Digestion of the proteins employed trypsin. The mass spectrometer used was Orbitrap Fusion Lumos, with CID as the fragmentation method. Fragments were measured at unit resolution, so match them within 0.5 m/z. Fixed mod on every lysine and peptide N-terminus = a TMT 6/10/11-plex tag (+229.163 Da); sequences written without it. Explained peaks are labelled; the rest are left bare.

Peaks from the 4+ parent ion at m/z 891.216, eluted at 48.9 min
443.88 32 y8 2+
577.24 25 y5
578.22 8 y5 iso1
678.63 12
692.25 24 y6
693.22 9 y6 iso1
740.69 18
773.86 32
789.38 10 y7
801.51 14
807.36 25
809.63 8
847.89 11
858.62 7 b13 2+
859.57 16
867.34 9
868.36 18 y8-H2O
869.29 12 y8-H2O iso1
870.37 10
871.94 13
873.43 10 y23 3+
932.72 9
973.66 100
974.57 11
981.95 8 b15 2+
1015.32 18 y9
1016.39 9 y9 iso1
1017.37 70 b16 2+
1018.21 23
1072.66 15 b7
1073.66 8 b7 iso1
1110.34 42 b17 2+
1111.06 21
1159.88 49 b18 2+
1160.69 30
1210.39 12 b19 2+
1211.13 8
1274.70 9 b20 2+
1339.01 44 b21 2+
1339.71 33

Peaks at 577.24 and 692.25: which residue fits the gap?
It works out to 115.01, which fits aspartate (D) (residue mass 115.03).

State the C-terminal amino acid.
R (arginine).

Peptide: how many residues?
29 residues in total.

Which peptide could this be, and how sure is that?
LLDFLLQPPHLQAM(+15.99)VAWVTQEPPDSGEER
Confidence in the match: 0.99

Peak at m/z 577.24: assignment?
The annotation at m/z 577.24 is y5, which stands for the last 5 residues (SGEER), charge 1+.